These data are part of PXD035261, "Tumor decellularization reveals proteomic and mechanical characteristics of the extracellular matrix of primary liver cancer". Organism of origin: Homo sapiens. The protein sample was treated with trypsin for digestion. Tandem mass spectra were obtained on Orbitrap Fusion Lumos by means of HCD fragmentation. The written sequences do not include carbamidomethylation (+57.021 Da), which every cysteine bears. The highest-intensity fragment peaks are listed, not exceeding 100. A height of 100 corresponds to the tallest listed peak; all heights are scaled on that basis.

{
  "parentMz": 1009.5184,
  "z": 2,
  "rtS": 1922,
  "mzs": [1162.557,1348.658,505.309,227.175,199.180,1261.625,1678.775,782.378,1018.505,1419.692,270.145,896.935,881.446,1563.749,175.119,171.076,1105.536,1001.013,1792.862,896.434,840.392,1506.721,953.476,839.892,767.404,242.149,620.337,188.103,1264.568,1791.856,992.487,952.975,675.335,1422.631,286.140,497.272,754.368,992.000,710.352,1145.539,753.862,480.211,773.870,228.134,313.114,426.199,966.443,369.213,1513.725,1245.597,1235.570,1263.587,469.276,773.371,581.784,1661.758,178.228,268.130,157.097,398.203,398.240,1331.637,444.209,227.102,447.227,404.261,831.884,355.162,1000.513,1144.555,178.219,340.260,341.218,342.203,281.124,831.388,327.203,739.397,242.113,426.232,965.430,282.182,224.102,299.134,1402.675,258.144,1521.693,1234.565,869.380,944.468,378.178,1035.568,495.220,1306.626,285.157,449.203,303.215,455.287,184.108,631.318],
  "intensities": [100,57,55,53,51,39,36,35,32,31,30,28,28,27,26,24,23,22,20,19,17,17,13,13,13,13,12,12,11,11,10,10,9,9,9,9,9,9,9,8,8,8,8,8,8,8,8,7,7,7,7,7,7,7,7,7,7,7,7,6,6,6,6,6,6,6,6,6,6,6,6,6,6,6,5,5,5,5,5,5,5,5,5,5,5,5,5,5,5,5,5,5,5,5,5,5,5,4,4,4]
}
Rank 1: ILLDGSASVGSHNFDTTKR (prob. 99%)
Modified residues: none | Chemical formula: C86H140N26O30 | Monoisotopic mass: 2017.0229 Da | Precursor error: -0.3 ppm | Matched intensity: 71% | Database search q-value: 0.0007 | Protein match: Collagen alpha-1(VI) chain (COL6A1, P12109) | Residues: 832-850 | Taxon: Homo sapiens | Measured neutral mass: 2017.022 Da | Specificity: one end was not made by the enzyme | Order not shown by the fragments: none
Fragment matches:
* 157.097 = int VG
* 175.119 = y1
* 199.180 = a2
* 227.175 = b2
* 258.144 = int ASV
* 286.140 = int LDG
* 303.215 = y2
* 340.260 = b3
* 342.203 = int LLD
* 404.261 = y3
* 455.287 = b4
* 505.309 = y4
* 581.784 = y10^2
* 620.337 = y5
* 631.318 = y11^2
* 710.352 = y13^2
* 739.397 = b8-H2O
* 753.862 = y14^2
* 754.368 = y14^2 iso1
* 767.404 = y6
* 773.371 = y15-H2O^2
* 773.870 = y15-NH3^2
* 782.378 = y15^2
* 839.892 = y16^2
* 840.392 = y16^2 iso1
* 881.446 = y7
* 896.434 = y17^2
* 896.935 = y17^2 iso1
* 944.468 = y18-NH3^2
* 952.975 = y18^2
* 953.476 = y18^2 iso1
* 1001.013 = p-NH3^2
* 1018.505 = y8
* 1105.536 = y9
* 1144.555 = y10-H2O
* 1145.539 = y10-NH3
* 1162.557 = y10
* 1261.625 = y11
* 1331.637 = y12-NH3
* 1348.658 = y12
* 1402.675 = y13-NH3
* 1419.692 = y13
* 1506.721 = y14
* 1513.725 = b15
* 1563.749 = y15
* 1661.758 = y16-NH3
* 1678.775 = y16
* 1791.856 = y17
* 1792.862 = y17 iso1